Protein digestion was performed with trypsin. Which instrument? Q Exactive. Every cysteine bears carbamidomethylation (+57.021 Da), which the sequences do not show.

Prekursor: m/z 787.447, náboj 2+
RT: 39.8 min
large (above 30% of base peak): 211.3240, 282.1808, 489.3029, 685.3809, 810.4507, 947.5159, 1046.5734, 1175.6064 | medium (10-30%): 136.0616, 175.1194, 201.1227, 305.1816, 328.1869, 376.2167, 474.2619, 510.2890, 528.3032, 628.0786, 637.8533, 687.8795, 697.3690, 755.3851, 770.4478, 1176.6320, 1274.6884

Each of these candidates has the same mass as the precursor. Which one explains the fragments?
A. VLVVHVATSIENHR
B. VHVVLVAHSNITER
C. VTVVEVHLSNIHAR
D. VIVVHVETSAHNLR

Answer: C
Counting the matched b and y ions gives 2 for A, 1 for B, 11 for C and 2 for D.

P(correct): 99%
Peaks accounted for:
- 175.1194: y(1)+
- 697.3690: y(6)+
- 810.4507: y(7)+
- 947.5159: y(8)+
- 474.2619: y(8)++
- 1046.5734: y(9)+
- 1175.6064: y(10)+
- 1274.6884: y(11)+
- 637.8533: y(11)++
- 201.1227: b(2)+
- 528.3032: b(5)+
- 282.1808: b(3)-H2O+
- 510.2890: b(5)-H2O+
- 328.1869: int VVE